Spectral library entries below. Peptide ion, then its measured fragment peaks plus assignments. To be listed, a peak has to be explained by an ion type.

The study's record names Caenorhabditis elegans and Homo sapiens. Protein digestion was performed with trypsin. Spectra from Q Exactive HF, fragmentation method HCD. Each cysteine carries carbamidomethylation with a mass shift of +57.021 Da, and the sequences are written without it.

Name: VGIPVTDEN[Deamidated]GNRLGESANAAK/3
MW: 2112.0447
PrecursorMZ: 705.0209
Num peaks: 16
147.1127 587 y1
157.0969 246 b2
201.1227 184 y2-NH3
218.1498 488 y2
272.1597 252 y3-NH3
289.1858 224 y3
298.1757 214 int PVT
413.2015 166 int PVTD
561.2961 166 y6
594.3107 191 y12++
657.2727 199 int PVTDEN[Deamidated]
824.3817 999 y16++
873.9149 164 y17++
874.4141 254 y17++ isotope
922.4390 619 y18++
1187.6094 239 y12
Confidence: 0.95